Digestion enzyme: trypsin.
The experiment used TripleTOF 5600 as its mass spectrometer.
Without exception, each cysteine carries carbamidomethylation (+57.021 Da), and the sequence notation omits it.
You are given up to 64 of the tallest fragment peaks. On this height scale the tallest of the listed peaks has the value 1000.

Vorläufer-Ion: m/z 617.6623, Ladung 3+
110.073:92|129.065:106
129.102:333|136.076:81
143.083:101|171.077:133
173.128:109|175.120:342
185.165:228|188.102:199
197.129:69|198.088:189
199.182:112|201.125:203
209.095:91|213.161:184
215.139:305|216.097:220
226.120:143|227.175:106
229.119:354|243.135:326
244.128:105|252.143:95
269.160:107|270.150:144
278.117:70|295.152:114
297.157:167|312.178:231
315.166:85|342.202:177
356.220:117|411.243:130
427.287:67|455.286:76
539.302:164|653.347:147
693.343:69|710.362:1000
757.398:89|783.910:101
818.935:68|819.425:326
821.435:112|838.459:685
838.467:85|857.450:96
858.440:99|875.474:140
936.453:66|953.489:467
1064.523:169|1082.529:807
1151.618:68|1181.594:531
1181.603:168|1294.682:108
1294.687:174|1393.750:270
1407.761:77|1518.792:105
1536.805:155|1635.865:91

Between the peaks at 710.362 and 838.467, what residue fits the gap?
Observed 128.105, residue mass 128.095, matched to lysine (K).

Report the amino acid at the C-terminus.
The residue is arginine (R).

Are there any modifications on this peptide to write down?
No modifications to list.

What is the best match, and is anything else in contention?
* NTVELLVEDKGNQVHR (0.99)

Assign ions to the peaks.
175.12 y1, 312.18 y2, 411.24 y3, 539.30 y4, 653.35 y5, 710.36 y6, 838.47 y7, 953.49 y8, 1082.53 y9, 1181.60 y10, 1294.69 y11, 1407.76 y12, 1536.81 y13, 1635.87 y14, 216.10 b2, 315.17 b3, 295.15 y2-NH3, 693.34 y6-NH3, 821.44 y7-NH3, 936.45 y8-NH3, 1064.52 y9-H2O, 1518.79 y13-H2O, 198.09 b2-H2O, 297.16 b3-H2O, 1294.68 b12-H2O, 188.10 a2, 173.13 int TV-CO, 185.17 int LV-CO, 201.13 int TV, 213.16 int LV, 215.14 int EL-CO, 227.18 int LL, 229.12 int VE, 243.14 int EL, 244.13 int DK, 342.20 int VEL, 356.22 int ELL, 455.29 int VELL, 110.07 imm(H)

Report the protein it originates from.
Filamin B (FLNB, A0A5F9CIE4), residues 400 to 415.

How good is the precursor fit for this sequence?
A theoretical m/z of 617.6622 puts the error at +0.2 ppm.

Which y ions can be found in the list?
y1, y2, y3, y4, y5, y6, y7, y8, y9, y10, y11, y12, y13 and y14.

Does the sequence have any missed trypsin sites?
Number missed: 1, directly after K10.